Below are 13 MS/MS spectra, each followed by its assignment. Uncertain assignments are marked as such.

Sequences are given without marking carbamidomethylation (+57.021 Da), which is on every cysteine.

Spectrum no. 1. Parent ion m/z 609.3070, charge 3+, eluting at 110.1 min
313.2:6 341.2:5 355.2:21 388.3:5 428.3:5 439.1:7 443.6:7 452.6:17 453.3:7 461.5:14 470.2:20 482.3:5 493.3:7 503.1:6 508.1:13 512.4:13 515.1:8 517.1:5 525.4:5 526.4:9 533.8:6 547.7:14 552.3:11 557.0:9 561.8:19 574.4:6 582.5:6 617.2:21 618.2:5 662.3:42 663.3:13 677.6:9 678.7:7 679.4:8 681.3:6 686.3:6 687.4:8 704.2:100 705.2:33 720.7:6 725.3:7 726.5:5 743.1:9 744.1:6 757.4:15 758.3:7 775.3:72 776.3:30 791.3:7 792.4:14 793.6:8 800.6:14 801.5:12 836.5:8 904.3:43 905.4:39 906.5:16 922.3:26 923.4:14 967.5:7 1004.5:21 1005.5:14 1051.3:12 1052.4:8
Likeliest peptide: SK(+8)GYAFIEFASFEDAK(+8)
ID confidence: 0.99
Competing matches: none found
Calculated mass: 1824.8905 Da | Precursor error: +4.7 ppm | Organism: Homo sapiens
Fragment annotation: 341.2 (y3), 452.6 (b8++ or y8-H2O++), 461.5 (y8++), 470.2 (y4), 515.1 (b5), 526.4 (y9++ or b9++), 561.8 (b10++), 617.2 (y5), 618.2 (y5 M+1), 662.3 (b6), 663.3 (b6 M+1), 686.3 (y6-H2O), 704.2 (y6), 705.2 (y6 M+1), 757.4 (b7-H2O or y7-H2O), 775.3 (y7 or b7), 836.5 (b15++), 904.3 (b8), 922.3 (y8), 923.4 (y8 M+1), 1051.3 (y9 or b9)

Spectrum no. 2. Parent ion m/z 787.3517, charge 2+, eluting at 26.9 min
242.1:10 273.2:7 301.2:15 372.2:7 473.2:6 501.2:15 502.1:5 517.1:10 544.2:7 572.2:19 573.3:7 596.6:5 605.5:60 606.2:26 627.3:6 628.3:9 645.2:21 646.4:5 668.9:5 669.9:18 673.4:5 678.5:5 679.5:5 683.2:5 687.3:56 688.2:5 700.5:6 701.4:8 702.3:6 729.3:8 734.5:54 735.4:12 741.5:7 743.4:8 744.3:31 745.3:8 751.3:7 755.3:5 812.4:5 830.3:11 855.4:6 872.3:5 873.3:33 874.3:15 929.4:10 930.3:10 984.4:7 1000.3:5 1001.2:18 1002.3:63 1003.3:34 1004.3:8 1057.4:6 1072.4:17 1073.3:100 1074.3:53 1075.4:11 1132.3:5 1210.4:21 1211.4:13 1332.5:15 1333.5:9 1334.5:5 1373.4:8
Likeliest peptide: TVYHAEEVQCDGR(+10)
ID confidence: 0.99
Competing matches: none found
Calculated mass: 1572.6866 Da | Precursor error: +1.4 ppm | Organism: Homo sapiens
Fragment annotation: 242.1 (y2), 473.2 (a4), 501.2 (b4), 502.1 (b4 M+1), 517.1 (y4), 544.2 (a5), 572.2 (b5), 573.3 (b5 M+1), 596.6 (y10-H2O++), 605.5 (y10++), 627.3 (y5-H2O), 645.2 (y5), 646.4 (y5 M+1), 683.2 (b6-H2O), 687.3 (y11++), 701.4 (b6), 744.3 (y6), 745.3 (y6 M+1), 812.4 (b7-H2O), 830.3 (b7), 855.4 (y7-H2O), 873.3 (y7), 874.3 (y7 M+1), 929.4 (b8), 984.4 (y8-H2O), 1002.3 (y8), 1003.3 (y8 M+1), 1057.4 (b9), 1073.3 (y9), 1074.3 (y9 M+1), 1210.4 (y10), 1211.4 (y10 M+1), 1332.5 (b11), 1333.5 (b11 M+1), 1373.4 (y11)

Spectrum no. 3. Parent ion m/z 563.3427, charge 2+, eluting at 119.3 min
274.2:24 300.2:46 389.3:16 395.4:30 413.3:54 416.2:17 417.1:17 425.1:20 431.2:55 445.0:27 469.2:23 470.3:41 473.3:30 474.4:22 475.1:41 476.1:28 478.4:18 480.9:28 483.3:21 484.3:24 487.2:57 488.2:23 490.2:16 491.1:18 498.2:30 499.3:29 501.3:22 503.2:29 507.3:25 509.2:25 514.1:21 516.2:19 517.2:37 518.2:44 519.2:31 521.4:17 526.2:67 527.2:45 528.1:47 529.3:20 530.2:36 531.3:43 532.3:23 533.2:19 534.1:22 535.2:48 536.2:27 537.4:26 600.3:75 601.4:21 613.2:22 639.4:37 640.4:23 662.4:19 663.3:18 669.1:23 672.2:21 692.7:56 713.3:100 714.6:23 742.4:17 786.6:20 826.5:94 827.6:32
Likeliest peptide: DALLLIFANK(+8)
ID confidence: 0.50
Competing matches: DAIILIFANK(+8) (prob. 0.50)
Fragment annotation (best match): 300.2 (b3), 413.3 (b4), 469.2 (y4-H2O), 470.3 (y8++), 487.2 (y4), 488.2 (y4 M+1), 600.3 (y5), 601.4 (y5 M+1), 639.4 (b6), 826.5 (y7), 827.6 (y7 M+1)

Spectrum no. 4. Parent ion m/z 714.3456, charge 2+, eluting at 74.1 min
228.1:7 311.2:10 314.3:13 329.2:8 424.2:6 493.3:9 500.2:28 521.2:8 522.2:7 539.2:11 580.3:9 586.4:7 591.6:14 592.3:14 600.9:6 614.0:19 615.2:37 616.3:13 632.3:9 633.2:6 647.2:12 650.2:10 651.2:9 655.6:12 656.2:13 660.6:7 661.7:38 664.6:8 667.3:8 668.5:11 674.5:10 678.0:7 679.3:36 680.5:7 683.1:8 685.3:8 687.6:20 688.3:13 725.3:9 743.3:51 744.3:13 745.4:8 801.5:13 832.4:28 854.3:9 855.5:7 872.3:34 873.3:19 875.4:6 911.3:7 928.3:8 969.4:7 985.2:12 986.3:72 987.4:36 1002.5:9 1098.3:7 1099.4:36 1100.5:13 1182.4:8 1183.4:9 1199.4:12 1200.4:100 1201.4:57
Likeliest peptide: VQTLNEQDWER(+10)
ID confidence: 0.99
Competing matches: none found
Calculated mass: 1426.6716 Da | Precursor error: +3.5 ppm | Organism: Homo sapiens
Fragment annotation: 228.1 (b2), 311.2 (b3-H2O), 329.2 (b3), 424.2 (b4-H2O), 500.2 (y3), 539.2 (b5-NH3), 600.9 (y9++), 615.2 (y4), 616.3 (y4 M+1), 667.3 (b6-H2O), 685.3 (b6), 743.3 (y5), 744.3 (y5 M+1), 854.3 (y6-H2O), 872.3 (y6), 873.3 (y6 M+1), 911.3 (b8-NH3), 928.3 (b8), 969.4 (y7-NH3), 986.3 (y7), 987.4 (y7 M+1), 1099.4 (y8), 1100.5 (y8 M+1), 1182.4 (y9-H2O), 1183.4 (y9-NH3), 1200.4 (y9), 1201.4 (y9 M+1)

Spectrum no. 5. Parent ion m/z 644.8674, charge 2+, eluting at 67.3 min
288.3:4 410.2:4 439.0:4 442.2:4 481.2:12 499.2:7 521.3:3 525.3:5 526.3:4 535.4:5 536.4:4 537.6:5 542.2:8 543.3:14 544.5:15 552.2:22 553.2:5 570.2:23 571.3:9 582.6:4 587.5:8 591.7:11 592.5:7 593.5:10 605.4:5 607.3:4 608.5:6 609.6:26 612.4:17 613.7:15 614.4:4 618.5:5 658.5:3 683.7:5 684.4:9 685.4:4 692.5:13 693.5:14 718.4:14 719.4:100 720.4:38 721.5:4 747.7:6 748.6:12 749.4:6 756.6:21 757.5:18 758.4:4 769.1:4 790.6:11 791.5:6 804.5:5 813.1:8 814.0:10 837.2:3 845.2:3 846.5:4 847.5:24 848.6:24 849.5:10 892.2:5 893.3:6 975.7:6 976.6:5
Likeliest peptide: AELGAGAPPAVVAR(+10)
ID confidence: 0.99
Competing matches: none found
Calculated mass: 1287.7175 Da | Precursor error: +2.2 ppm | Organism: Homo sapiens
Fragment annotation: 442.2 (b5), 481.2 (b6-H2O), 499.2 (b6), 525.3 (y5), 552.2 (b7-H2O), 553.2 (b7-H2O M+1), 570.2 (b7), 571.3 (b7 M+1), 605.4 (y6-NH3), 609.6 (y13++), 719.4 (y7), 720.4 (y7 M+1), 790.6 (y8), 791.5 (y8 M+1), 847.5 (y9), 975.7 (y11), 976.6 (y11 M+1)

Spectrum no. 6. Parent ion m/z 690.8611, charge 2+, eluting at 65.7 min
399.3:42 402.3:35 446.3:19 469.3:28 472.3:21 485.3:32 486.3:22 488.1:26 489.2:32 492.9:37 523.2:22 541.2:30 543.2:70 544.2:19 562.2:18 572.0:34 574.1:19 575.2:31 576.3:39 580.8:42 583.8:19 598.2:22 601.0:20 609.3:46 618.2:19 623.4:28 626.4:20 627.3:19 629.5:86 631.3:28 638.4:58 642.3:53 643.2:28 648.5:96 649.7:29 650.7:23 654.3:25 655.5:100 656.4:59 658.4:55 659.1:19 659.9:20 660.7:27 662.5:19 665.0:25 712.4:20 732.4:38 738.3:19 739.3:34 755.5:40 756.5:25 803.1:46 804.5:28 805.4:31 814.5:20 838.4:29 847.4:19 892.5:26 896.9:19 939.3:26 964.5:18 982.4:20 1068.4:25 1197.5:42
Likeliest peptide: YGGPNHIVGSPFK(+8)
ID confidence: 0.99
Competing matches: none found
Calculated mass: 1379.7077 Da | Precursor error: -0.1 ppm | Organism: Homo sapiens
Fragment annotation: 399.3 (y3), 489.2 (b5), 543.2 (y5), 544.2 (y5 M+1), 580.8 (y11++), 598.2 (a6), 609.3 (y12++), 626.4 (b6), 642.3 (y6), 643.2 (y6 M+1), 739.3 (b7), 755.5 (y7), 756.5 (y7 M+1), 838.4 (b8), 892.5 (y8), 964.5 (b10-H2O), 982.4 (b10)

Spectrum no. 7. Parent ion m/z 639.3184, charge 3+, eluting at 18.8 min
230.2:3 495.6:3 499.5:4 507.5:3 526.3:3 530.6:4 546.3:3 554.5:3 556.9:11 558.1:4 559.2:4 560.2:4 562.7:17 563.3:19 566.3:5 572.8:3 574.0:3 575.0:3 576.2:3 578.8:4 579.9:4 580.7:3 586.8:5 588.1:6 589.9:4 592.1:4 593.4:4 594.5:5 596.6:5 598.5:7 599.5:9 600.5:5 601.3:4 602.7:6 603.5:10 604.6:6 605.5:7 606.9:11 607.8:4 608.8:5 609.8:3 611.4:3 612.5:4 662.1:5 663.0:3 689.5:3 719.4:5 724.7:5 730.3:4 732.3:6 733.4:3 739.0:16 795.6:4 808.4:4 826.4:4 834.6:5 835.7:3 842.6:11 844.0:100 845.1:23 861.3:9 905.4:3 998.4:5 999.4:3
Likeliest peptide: TQPLK(+8)QTIHEEGCNSR(+10)
ID confidence: 0.99
Competing matches: none found
Calculated mass: 1914.9337 Da | Precursor error: -0.2 ppm | Organism: Homo sapiens
Fragment annotation: 230.2 (b2), 546.3 (y4), 563.3 (y14+++), 603.5 (y5), 606.9 (y10++), 732.3 (y6), 733.4 (y6 M+1), 739.0 (y12++), 795.6 (y13++), 844.0 (y14++), 861.3 (y7), 998.4 (y8), 999.4 (y8 M+1)

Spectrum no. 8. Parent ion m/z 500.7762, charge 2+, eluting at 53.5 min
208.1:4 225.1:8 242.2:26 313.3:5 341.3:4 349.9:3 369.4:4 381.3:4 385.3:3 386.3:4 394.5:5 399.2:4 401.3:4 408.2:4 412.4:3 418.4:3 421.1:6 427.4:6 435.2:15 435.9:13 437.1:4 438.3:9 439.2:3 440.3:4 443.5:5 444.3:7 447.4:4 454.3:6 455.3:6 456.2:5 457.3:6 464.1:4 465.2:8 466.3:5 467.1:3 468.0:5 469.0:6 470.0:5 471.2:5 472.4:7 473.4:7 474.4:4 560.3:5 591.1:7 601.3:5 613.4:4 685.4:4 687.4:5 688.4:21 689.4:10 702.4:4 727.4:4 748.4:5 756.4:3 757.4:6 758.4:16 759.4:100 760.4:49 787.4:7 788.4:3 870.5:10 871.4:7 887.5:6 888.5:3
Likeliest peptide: IQASTMAFK(+4)
ID confidence: 0.99
Competing matches: none found
Calculated mass: 999.5361 Da | Precursor error: +1.7 ppm | Organism: Homo sapiens
Fragment annotation: 225.1 (b2-NH3), 242.2 (b2), 313.3 (b3), 435.2 (y8-H2O++), 601.3 (y5), 685.4 (b7-H2O), 688.4 (y6), 689.4 (y6 M+1), 759.4 (y7), 760.4 (y7 M+1), 870.5 (y8-NH3), 871.4 (y8-NH3 M+1), 887.5 (y8), 888.5 (y8 M+1)

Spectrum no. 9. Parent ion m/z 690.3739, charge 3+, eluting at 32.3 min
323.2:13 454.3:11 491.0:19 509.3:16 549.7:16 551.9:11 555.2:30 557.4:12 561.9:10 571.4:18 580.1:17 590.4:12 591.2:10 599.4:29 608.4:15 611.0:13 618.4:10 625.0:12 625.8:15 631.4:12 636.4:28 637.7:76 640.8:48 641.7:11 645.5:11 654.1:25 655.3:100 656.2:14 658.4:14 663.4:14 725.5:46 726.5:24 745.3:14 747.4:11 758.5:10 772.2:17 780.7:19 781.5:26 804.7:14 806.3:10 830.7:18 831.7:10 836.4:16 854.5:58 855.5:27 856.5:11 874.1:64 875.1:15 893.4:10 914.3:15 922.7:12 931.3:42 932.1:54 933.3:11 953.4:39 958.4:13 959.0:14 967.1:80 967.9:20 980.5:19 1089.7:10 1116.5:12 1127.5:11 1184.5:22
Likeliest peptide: K(+8)ADSVANQGTK(+8)VEGITNQGK(+8)
ID confidence: 0.99
Competing matches: none found
Calculated mass: 2068.0975 Da | Precursor error: +1.1 ppm | Organism: Homo sapiens
Fragment annotation: 323.2 (b3), 454.3 (y4), 491.0 (b10++), 509.3 (b5), 555.2 (y5), 608.4 (b12++), 725.5 (y7), 726.5 (y7 M+1), 745.3 (y14++), 830.7 (y16++), 836.4 (y8-H2O), 854.5 (y8), 855.5 (y8 M+1), 874.1 (y17++), 931.3 (y18++), 953.4 (y9), 967.1 (y19++), 980.5 (b10), 1089.7 (y10), 1116.5 (b11)

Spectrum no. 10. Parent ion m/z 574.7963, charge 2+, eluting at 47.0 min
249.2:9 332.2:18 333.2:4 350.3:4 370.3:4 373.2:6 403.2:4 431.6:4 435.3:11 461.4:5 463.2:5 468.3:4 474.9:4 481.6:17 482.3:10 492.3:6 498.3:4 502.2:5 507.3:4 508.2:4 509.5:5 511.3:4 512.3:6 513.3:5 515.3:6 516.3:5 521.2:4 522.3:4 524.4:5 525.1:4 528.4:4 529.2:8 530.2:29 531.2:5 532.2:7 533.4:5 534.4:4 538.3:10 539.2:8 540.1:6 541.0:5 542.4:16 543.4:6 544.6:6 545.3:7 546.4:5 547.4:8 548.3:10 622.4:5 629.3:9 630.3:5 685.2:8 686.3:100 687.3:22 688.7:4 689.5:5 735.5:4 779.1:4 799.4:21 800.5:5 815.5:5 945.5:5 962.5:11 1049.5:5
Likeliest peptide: VSYIGVCQSK(+8)
ID confidence: 0.99
Competing matches: none found
Calculated mass: 1147.5787 Da | Precursor error: -0.6 ppm | Organism: Homo sapiens
Fragment annotation: 332.2 (b3-H2O), 350.3 (b3), 435.3 (a4), 463.2 (b4), 492.3 (a5), 502.2 (b5-H2O), 512.3 (y4-H2O), 530.2 (y4), 531.2 (y4 M+1), 629.3 (y5), 686.3 (y6), 687.3 (y6 M+1), 799.4 (y7), 800.5 (y7 M+1), 945.5 (y8-NH3), 962.5 (y8), 1049.5 (y9)

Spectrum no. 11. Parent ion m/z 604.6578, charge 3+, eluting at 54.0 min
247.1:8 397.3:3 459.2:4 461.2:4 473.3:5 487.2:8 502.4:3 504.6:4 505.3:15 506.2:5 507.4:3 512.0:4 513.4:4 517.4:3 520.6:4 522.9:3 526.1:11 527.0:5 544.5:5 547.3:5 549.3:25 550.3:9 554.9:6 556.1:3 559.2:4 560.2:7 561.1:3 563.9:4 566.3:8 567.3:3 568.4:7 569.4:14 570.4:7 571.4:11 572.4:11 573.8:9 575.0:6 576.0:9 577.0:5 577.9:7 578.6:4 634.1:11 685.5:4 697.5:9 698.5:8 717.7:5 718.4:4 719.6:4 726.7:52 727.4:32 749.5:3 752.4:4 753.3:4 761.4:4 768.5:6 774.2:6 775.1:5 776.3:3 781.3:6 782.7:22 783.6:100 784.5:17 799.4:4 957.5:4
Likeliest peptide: VM(ox)LGETNPADSK(+4)PGTIR(+6)
ID confidence: 0.85
Competing matches: none found
Calculated mass: 1810.9492 Da | Precursor error: +1.3 ppm
Fragment annotation: 247.1 (b2), 526.1 (y10++), 549.3 (y5), 550.3 (y5 M+1), 634.1 (y12++), 726.7 (y14++), 761.4 (b7), 768.5 (y7), 783.6 (y15++)

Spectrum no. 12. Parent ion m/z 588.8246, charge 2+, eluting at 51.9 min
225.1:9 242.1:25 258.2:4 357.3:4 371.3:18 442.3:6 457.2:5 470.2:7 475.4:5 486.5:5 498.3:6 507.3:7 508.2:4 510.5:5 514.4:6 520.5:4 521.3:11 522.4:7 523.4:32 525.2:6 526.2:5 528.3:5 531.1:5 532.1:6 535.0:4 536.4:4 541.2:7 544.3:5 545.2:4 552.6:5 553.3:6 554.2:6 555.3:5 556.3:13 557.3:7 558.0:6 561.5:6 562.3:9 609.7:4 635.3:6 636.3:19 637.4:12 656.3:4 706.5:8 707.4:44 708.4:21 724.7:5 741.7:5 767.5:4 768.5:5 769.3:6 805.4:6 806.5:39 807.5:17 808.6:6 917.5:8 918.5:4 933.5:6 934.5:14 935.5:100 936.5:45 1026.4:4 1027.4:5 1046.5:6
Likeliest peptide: IQEVADELQK(+4)
ID confidence: 0.99
Competing matches: none found
Calculated mass: 1175.6336 Da | Precursor error: +0.9 ppm | Organism: Homo sapiens
Fragment annotation: 225.1 (b2-NH3), 242.1 (b2), 371.3 (b3), 442.3 (a4), 470.2 (b4), 521.3 (y4), 523.4 (y9-H2O++), 541.2 (b5), 636.3 (y5), 656.3 (b6), 707.4 (y6), 708.4 (y6 M+1), 806.5 (y7), 807.5 (y7 M+1), 917.5 (y8-H2O), 935.5 (y8), 936.5 (y8 M+1), 1026.4 (b9), 1046.5 (y9-NH3)

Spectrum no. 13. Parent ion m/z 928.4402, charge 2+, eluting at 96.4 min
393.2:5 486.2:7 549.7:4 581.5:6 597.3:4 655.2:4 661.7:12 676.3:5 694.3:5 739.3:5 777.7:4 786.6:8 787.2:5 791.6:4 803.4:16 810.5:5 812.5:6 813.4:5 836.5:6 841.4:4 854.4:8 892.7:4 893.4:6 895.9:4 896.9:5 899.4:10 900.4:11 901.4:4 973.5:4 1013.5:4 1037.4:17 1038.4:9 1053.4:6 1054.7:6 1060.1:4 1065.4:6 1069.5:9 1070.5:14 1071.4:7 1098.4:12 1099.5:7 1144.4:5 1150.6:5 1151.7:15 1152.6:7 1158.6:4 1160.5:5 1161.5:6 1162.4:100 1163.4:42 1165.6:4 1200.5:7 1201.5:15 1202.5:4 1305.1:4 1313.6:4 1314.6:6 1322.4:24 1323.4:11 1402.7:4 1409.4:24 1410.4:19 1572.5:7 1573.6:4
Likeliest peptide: IAVYSCPFDGM(ox)ITETK(+8)
ID confidence: 0.99
Competing matches: none found
Calculated mass: 1854.8623 Da | Precursor error: +1.9 ppm | Organism: Homo sapiens
Fragment annotation: 486.2 (y4), 661.7 (y11++), 676.3 (b6-H2O), 694.3 (b6), 803.4 (y7), 900.4 (y8-H2O), 1053.4 (b9), 1065.4 (y9), 1144.4 (y10-H2O), 1162.4 (y10), 1163.4 (y10 M+1), 1322.4 (y11), 1323.4 (y11 M+1), 1409.4 (y12), 1410.4 (y12 M+1)

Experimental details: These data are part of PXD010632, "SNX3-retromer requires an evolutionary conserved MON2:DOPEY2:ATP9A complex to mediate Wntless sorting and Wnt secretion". The sample is from Homo sapiens. The study identifies interaction partners of the retromer-associated sorting nexin SNX3 in human cells to understand how SNX3-retromer sorts the Wnt chaperone Wntless. GFP, GFP-SNX3 and GFP-SNX12 expressing RPE-1 cells were SILAC-labelled, immunoisolated with GFP traps, pooled and analysed together in one multiplexed LC-MS/MS dataset. Experimental condition: strain: RPE-1; material: cell lysate; extract: GFP nanotrap immunoprecipitation; silac channels: GFP (light), GFP-SNX3 (medium), GFP-SNX12 (heavy). The proteins were cleaved with trypsin. The measurements used LTQ Orbitrap Velos as the mass spectrometer and CID for fragmentation. Fragment m/z values are accurate only to about 0.5.